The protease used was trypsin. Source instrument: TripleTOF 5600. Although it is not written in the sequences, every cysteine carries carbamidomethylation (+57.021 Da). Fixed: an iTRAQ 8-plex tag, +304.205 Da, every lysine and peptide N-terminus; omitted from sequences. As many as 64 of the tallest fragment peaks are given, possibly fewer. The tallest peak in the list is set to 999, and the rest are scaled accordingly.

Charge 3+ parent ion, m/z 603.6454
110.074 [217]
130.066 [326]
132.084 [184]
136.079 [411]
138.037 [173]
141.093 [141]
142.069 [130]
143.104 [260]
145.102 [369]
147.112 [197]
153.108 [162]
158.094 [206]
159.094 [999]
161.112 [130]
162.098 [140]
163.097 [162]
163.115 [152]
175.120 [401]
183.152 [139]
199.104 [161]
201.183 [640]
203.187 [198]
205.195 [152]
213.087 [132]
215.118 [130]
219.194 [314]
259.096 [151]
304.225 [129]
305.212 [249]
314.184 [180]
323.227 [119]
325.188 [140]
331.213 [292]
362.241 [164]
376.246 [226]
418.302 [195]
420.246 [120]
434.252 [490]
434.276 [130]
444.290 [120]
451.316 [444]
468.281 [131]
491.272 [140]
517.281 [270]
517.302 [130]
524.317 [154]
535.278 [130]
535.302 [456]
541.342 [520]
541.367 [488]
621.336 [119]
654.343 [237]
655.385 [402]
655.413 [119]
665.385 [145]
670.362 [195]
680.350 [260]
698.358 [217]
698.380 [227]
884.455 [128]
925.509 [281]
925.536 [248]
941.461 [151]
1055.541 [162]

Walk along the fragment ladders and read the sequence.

The neutral mass is 1807.914 Da for the 3+ precursor at m/z 603.6454.

Take water plus a proton (19.018) as the start and read the y series from the C-terminus:
y1 175.120: +156.102 = R
y? 331.213: +156.093 = a gap that could be R, or G + V
y? 444.290: +113.077 = L/I
y? 541.342: +97.052 = P
y? 655.385: +114.043 = N
y? 925.509: +270.124 = a stretch of undetermined residues
Between the last y ion and the whole peptide (MH+): 883.41 = a stretch of undetermined residues

b series, N-terminal residue first, counted from a proton (1.007):
b1 434.252: +433.245 = E with the terminal +304.21
b2 535.302: +101.050 = T
b3 698.358: +163.056 = Y
b4 884.455: +186.097 = W
b5 941.461: +57.006 = G

From b 941.461, y 655.385 and the neutral mass: 213.08 = a stretch of undetermined residues

Combined: ETYWG{213.08}NPL{156.093}R. These steps give only the mass of each gap. Leu and Ile weigh the same, so both are written L.

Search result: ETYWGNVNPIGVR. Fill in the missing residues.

213.08 Da is NV, whose residues add up to 213.111.
156.093 Da is GV, whose residues add up to 156.090.
Whole peptide: calculated 1807.952 Da, measured 1807.914.

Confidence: confident, 99%
Annotated peaks:
m/z 175.120: y1
m/z 331.213: y3
m/z 444.290: y4
m/z 541.342: y5
m/z 655.385: y6
m/z 925.509: y9
m/z 434.252: b1
m/z 535.302: b2
m/z 698.358: b3
m/z 884.455: b4
m/z 941.461: b5
m/z 158.094: y1-NH3
m/z 314.184: y3-NH3
m/z 524.317: y5-NH3
m/z 517.302: b2-H2O
m/z 680.350: b3-H2O
m/z 670.362: a3
m/z 159.094: W immonium
m/z 305.212: whole tag